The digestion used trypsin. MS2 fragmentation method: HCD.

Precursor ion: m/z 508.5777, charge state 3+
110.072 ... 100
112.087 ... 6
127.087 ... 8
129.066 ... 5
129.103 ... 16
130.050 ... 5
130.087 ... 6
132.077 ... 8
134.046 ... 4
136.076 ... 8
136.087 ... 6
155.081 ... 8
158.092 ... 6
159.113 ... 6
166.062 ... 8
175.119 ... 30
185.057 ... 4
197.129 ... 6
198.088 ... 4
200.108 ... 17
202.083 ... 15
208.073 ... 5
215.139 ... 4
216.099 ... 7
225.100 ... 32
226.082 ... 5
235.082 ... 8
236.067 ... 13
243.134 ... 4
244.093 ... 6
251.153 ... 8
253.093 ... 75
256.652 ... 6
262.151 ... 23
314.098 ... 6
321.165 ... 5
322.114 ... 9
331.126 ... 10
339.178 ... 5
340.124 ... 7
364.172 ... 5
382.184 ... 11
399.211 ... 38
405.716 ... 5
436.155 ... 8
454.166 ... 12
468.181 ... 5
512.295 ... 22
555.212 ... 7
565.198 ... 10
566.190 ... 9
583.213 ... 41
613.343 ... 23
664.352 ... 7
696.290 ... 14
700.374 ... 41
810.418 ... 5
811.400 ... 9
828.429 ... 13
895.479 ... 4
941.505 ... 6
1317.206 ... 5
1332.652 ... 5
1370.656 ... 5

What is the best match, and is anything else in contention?
DHSNELQSTLHSR - 0.99

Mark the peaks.
y1 = 175.119, y2 = 262.151, y3 = 399.211, y3++ = 200.108, y4 = 512.295, y4++ = 256.652, y5 = 613.343, y6 = 700.374, y7 = 828.429, y8 = 941.505, b2 = 253.093, b3 = 340.124, b4 = 454.166, b5 = 583.213, b6 = 696.290, y1-NH3 = 158.092, y3-NH3 = 382.184, y7-H2O = 810.418, y7-NH3 = 811.400, y7-H2O++ = 405.716, b2-H2O = 235.082, b3-H2O = 322.114, b4-H2O = 436.155, b5-H2O = 565.198, b5-NH3 = 566.190, a2 = 225.100, a5 = 555.212, internal TL-H2O = 197.129, internal QS-H2O = 198.088, internal SN = 202.083, internal TL = 215.139, internal QS = 216.099, internal NE-H2O = 226.082, internal EL = 243.134, internal NE = 244.093, internal LH = 251.153, internal SNE = 331.126, internal HSNE = 468.181, imm. H = 110.072, imm. R-NH3 = 112.087

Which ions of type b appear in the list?
b2, b3, b4, b5 and b6.

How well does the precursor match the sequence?
Computed m/z 508.5781, giving -0.8 ppm error.